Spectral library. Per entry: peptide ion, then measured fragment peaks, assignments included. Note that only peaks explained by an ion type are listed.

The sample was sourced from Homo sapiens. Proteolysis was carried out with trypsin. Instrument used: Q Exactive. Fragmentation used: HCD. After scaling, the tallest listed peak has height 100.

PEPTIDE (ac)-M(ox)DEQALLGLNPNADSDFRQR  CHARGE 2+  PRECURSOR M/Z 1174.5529
112.0873=2 (imm. R-NH3);
175.1188=12 (y_1);
190.0529=3 (b_1);
303.1768=3 (y_2);
370.1266=2 (b_3-CH4SO);
373.1354=3 (int DEQ);
434.1208=2 (b_3);
498.1856=4 (b_4-CH4SO);
562.1827=3 (b_4);
569.2204=10 (b_5-CH4SO);
589.3255=2 (y_4-NH3);
603.2901=2 (y_10²⁺);
606.3474=17 (y_4);
615.2085=2 (b_5-H2O);
633.2183=16 (b_5);
682.3066=5 (b_6-CH4SO);
745.3603=2 (y_13²⁺);
746.2974=5 (b_6);
790.4019=2 (y_6-H2O);
808.4080=13 (y_6);
916.4078=2 (b_8);
957.9916=4 (y_17²⁺);
1022.5151=15 (y_18²⁺);
1142.5531=100 (p-CH4SO²⁺);
1165.5454=5 (p-H2O²⁺);
1188.5403=6 (y_10-NH3);
1205.5634=3 (y_10);
1302.5944=4 (y_11-NH3);
1472.6865=5 (y_13-NH3);
1585.7751=2 (y_14-NH3);
1602.7833=2 (y_14)
Probability correct: 99%

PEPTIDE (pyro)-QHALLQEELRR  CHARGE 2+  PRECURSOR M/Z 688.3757
102.0556=8 (imm. E);
110.0715=13 (imm. H);
112.0871=16 (imm. R-NH3);
158.0922=6 (y_1-NH3);
175.1190=100 (y_1);
221.1033=22 (a_2);
249.0981=66 (b_2);
292.1410=9 (a_3);
320.1356=81 (b_3);
405.2244=27 (a_4);
433.2188=53 (b_4);
444.3062=7 (y_3);
472.2702=7 (y_7²⁺);
528.8163=7 (y_8²⁺);
546.3014=18 (b_5);
556.3186=8 (y_4-NH3);
564.3306=11 (y_9²⁺);
573.3431=11 (y_4);
657.3409=27 (b_6-NH3);
674.3646=14 (b_6);
679.8647=35 (p-NH3²⁺);
685.3634=12 (y_5-NH3);
813.4227=22 (y_6-NH3);
830.4459=7 (y_6);
926.5080=24 (y_7-NH3);
943.5306=9 (y_7);
1039.5828=11 (y_8-NH3);
1201.6267=11 (b_10)
Probability correct: 99%